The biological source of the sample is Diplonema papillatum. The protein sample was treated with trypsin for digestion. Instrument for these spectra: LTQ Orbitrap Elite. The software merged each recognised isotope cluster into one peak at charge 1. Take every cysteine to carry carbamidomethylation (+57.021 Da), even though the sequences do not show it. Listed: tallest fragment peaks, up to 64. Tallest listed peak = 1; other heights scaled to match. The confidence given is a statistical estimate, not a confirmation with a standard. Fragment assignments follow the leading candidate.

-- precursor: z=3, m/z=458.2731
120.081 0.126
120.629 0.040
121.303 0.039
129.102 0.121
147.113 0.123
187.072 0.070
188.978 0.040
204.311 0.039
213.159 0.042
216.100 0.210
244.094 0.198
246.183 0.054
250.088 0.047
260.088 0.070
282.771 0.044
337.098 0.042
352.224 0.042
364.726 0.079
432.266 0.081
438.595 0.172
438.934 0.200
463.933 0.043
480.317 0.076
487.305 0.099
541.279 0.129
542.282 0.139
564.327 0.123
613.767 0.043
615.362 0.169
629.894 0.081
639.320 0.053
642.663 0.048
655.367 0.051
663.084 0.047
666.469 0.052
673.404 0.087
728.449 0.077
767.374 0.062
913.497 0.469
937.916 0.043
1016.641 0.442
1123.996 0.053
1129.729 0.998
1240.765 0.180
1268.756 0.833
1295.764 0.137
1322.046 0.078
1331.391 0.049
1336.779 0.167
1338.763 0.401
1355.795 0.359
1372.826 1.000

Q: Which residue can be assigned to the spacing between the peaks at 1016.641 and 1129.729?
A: gap=113.088; residue=leucine or isoleucine (L/I); residue mass=113.084

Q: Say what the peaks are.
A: 129.102 y1-H2O, 147.113 y1, 216.100 a2, 244.094 b2, 246.183 y2, 480.317 y8++, 564.327 b10++, 629.894 y11++, 666.469 y6, 1016.641 y9, 1129.729 y10, 1240.765 y11-H2O

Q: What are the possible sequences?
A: NELGHRPPLLVK, confident, 99%

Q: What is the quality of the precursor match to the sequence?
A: Theoretical m/z 458.2735; mass error -0.9 ppm.

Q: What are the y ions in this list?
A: y1, y2, y6, y8, y9, y10 and y11.